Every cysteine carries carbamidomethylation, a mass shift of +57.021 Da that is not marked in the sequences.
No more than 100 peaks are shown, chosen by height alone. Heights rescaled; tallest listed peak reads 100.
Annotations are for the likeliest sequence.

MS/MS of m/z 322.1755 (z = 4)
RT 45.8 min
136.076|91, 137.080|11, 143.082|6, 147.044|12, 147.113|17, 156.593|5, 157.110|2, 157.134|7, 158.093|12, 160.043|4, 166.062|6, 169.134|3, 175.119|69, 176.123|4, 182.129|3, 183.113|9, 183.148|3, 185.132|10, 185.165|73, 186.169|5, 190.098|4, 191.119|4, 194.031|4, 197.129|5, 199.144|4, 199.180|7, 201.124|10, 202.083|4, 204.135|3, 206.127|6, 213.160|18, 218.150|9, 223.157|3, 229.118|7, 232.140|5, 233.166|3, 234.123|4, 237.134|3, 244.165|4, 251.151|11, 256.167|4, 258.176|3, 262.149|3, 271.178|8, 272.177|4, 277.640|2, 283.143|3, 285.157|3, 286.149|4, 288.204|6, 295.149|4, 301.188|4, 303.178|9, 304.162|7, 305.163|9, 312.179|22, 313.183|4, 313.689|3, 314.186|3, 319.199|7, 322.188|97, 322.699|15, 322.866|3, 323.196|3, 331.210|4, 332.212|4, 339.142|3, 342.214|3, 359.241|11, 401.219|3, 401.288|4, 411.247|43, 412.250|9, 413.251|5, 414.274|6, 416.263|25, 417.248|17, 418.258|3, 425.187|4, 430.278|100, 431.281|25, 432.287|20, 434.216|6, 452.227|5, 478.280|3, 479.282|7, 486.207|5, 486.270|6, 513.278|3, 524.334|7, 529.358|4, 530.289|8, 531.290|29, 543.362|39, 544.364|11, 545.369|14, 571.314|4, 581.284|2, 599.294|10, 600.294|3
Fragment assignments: [(175.119, "y1"), (312.179, "y2"), (156.593, "y2^2"), (411.247, "y3"), (206.127, "y3^2"), (524.334, "y4"), (157.110, "y1-18"), (158.093, "y1-17"), (295.149, "y2-17"), (339.142, "internal HSN"), (452.227, "internal LHSN"), (486.207, "internal HSNF"), (136.076, "imm(Y)"), (137.080, "imm(Y) iso1"), (176.123, "y1 iso1"), (313.183, "y2 iso1"), (412.250, "y3 iso1"), (413.251, "y3 iso2")]
Assignment: YLHSNFIVHR
Confidence: 0.99
PTMs: none; Calculated monoisotopic mass: 1284.6727 Da; Explained intensity: 27%; Cleavages seen: 4 of 9; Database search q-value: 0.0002; From protein: Cdc2-related kinase (692764, O17508); Protein positions: 167-176; Taxon: Bombyx mori; Stretches of unproven order: Y1-F6

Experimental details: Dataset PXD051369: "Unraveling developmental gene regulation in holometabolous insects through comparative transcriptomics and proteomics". Source organism: Bombyx mori. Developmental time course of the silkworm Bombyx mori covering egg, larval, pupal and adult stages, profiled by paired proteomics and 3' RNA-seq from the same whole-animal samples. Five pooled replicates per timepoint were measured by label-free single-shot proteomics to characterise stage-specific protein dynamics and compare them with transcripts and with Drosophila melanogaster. Recorded for this sample: material: whole animal; time: pupa, day 3 post-pupation; stage: pupa. The protein sample was treated with trypsin for digestion. MS2 spectra: HCD, acquired on Orbitrap Exploris 480.